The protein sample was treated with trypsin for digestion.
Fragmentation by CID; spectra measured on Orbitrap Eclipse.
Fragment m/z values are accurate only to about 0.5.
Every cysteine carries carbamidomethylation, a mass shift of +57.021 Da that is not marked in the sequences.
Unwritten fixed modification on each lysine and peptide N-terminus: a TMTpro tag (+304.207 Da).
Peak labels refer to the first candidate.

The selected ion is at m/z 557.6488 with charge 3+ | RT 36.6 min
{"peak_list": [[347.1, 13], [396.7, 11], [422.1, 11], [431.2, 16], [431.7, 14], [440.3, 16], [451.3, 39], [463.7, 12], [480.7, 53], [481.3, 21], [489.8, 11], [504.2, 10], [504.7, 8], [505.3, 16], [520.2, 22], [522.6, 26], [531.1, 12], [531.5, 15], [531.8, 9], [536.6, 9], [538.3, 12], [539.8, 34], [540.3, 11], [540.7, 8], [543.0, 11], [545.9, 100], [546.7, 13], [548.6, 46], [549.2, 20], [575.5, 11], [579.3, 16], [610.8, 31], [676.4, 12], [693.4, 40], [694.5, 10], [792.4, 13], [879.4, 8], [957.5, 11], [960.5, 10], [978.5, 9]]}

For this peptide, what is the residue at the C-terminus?
Lysine, K.

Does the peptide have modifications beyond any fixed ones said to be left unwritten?
No, none.

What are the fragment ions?
- y1 +K, 451.3
- y2 +Q, 579.3
- y3 +N, 693.4
- b7, 978.5
- b7++, 489.8
- b8++ +N, 546.7
- b9++ +Q, 610.8
- b7-H2O, 960.5
- b7-H2O++, 480.7
- b5++ or y4++, 396.7
- b6-H2O++ or y5-H2O++, 431.2
- y5++ or b6++, 440.3
- b5 or y4, 792.4
- y3 13C, 694.5

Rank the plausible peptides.
SNQGTSVNQK (confidence 0.99)

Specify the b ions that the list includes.
b7, b8 and b9.

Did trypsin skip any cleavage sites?
Missed cleavages: none.

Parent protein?
DNA-directed RNA polymerase subunit beta (rpoB, A0A291QE99), residues 664 to 673.